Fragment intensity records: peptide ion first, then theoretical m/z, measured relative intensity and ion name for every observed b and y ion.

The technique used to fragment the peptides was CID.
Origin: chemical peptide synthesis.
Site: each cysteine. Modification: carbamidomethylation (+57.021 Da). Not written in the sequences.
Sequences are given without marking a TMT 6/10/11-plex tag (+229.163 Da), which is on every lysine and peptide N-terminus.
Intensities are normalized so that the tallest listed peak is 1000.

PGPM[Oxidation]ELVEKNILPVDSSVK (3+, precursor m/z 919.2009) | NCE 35
(1682.955 10) (b11)
(1300.767 50) (y10)
(1190.664 10) (b18^2)
(1186.724 20) (y9)
(1098.570 10) (b8)
(1073.640 50) (y8)
(1054.097 80) (b15^2)
(1000.114 20) (y14^2)
(996.584 10) (b14^2)
(960.556 160) (y7)
(943.572 10) (y13^2)
(898.523 1000) (b12^2)
(870.459 10) (b6)
(863.504 10) (y6)
(841.981 80) (b11^2)
(829.516 60) (y11^2)
(785.439 50) (b10^2)
(764.435 20) (y5)
(728.418 10) (b9^2)
(650.887 20) (y10^2)
(649.408 90) (y4)
(562.376 10) (y3)
(376.276 40) (y1)

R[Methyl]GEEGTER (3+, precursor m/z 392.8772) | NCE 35
(772.415 10) (b5)
(591.273 90) (y5)
(501.756 1000) (b7^2)
(462.231 250) (y4)
(457.308 30) (b2)
(437.235 170) (b6^2)
(405.209 20) (y3)
(386.711 370) (b5^2)
(360.662 70) (y6^2)
(358.200 250) (b4^2)
(304.162 60) (y2)
(296.140 10) (y5^2)
(293.679 160) (b3^2)
(229.158 30) (b2^2)
(203.108 10) (y3^2)
(200.647 20) (b1^2)
(175.119 290) (y1)

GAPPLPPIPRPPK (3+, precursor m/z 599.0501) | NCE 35
(1130.725 130) (y8)
(1033.672 60) (y7)
(972.608 60) (b8)
(823.535 70) (y5)
(762.471 10) (b6)
(754.979 70) (y12^2)
(719.461 1000) (y11^2)
(710.437 30) (b12^2)
(670.934 90) (y10^2)
(665.418 390) (b5)
(622.408 40) (y9^2)
(613.385 130) (b10^2)
(570.381 190) (y3)
(565.866 640) (y8^2)
(552.334 30) (b4)
(517.340 40) (y7^2)
(473.328 40) (y2)
(455.282 30) (b3)
(412.271 60) (y5^2)
(376.276 110) (y1)
(358.229 300) (b2)
(287.192 110) (b1)
(285.694 30) (y3^2)
(237.168 10) (y2^2)

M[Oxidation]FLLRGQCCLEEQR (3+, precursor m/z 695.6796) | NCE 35
(955.960 10) (b13^2)
(891.931 50) (b12^2)
(827.409 30) (b11^2)
(674.347 1000) (y5)
(668.298 20) (y10^2)
(432.220 10) (y3)
(303.178 20) (y2)